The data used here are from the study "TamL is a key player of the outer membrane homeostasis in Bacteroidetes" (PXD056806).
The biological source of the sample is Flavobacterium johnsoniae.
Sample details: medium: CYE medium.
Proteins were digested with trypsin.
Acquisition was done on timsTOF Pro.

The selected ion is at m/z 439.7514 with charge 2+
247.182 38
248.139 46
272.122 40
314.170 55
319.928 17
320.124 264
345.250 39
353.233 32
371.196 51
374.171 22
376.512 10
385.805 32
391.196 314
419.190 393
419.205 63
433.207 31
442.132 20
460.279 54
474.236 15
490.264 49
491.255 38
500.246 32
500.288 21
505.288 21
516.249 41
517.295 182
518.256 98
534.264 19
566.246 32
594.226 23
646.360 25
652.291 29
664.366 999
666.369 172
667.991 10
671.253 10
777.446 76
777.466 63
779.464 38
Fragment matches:
- int. GDV, 272.122
- int. DVV, 314.170
- int. FGD, 320.124
- y3, 345.250
- int. GDVV, 371.196
- int. FGDV, 419.190
- int. IFGD, 433.207
- y4, 460.279
- b5-H2O, 516.249
- y5, 517.295
- b5, 534.264
- y6-H2O, 646.360
- y6, 664.366
- y7, 777.446
Match: TIFGDVVK (confidence 99%)
Modifications: none
Formula: C41H67N9O12
Calculated monoisotopic mass: 877.4909 Da
Precursor mass error: -3.0 ppm
Matched intensity: 65%
Backbone bonds with an ion: 5 of 7
Protein's organism: Flavobacterium johnsoniae
Residues whose order the peaks leave open: V6-K8